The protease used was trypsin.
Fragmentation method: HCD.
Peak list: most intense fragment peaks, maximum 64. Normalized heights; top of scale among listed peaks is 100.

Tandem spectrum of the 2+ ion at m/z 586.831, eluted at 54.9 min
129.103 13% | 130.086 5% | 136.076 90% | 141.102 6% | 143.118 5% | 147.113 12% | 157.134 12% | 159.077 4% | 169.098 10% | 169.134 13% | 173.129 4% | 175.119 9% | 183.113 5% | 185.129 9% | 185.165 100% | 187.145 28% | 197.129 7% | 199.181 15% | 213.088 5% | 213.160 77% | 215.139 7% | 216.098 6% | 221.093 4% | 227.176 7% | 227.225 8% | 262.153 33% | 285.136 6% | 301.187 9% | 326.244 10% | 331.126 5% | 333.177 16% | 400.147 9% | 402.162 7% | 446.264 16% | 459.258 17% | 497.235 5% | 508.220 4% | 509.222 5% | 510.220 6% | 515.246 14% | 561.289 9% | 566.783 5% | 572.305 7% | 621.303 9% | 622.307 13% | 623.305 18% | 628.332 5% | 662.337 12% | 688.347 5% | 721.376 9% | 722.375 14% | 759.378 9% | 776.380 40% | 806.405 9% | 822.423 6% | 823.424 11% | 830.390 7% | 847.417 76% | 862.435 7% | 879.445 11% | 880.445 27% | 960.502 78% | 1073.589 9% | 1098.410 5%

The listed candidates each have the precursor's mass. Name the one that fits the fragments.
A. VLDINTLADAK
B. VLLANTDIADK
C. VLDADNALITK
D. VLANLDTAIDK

The answer is B. b and y ion matches: 5 for A, 11 for B, 4 for C and 6 for D.

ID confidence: secure, 99%
Peaks accounted for:
185.165	a2
960.502	y9
213.160	b2
847.417	y8
776.380	y7
333.177	y3
446.264	y4
199.181	int(LL-28)
129.103	y1-18
157.134	int(LA-28)
662.337	y6
147.113	y1
326.244	b3
185.129	int(LA)
561.289	y5
1073.589	y10
402.162	int(ANTD)
830.390	y8-17
227.176	int(LL)
216.098	int(NT)
331.126	int(NTD)
130.086	y1-17